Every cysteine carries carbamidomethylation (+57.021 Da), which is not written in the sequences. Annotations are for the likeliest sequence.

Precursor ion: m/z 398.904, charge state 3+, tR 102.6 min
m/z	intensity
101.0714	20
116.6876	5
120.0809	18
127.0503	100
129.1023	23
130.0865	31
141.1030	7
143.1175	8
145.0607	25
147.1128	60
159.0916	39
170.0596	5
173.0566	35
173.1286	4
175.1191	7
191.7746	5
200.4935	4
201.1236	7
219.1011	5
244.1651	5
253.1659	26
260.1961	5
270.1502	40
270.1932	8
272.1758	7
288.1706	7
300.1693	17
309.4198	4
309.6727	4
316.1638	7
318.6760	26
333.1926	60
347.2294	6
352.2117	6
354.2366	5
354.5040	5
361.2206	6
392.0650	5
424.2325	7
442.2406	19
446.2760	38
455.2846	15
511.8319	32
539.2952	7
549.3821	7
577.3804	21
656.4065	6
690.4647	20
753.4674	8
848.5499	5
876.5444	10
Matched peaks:
- 147.1128: y1
- 333.1926: y2
- 446.2760: y3
- 656.4065: y5
- 753.4674: y6
- 455.2846: y7²⁺
- 511.8319: y8²⁺
- 173.0566: b2
- 442.2406: b4
- 539.2952: b5
- 270.1502: b5²⁺
- 318.6760: b6²⁺
- 129.1023: y1-H2O
- 130.0865: y1-NH3
- 316.1638: y2-NH3
- 424.2325: b4-H2O
- 309.6727: b6-H2O²⁺
- 145.0607: a2
- 270.1932: int(LR)
- 272.1758: int(IW-CO)
- 300.1693: int(IW)
- 159.0916: W immonium
Rank 1: GDLRPPIIWK (firm)
Modified residues: none; Chemical formula: C57H91N15O13; Explained intensity: 60%; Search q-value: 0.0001; Measured neutral mass: 1193.690 Da

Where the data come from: Taxon: Macaca mulatta. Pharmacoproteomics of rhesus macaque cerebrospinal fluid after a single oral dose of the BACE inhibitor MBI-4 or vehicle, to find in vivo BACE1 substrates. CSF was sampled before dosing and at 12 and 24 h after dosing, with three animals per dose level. Experimental condition: material: cerebrospinal fluid. The protease used was trypsin. Mass spectrometer Q Exactive, fragmentation HCD.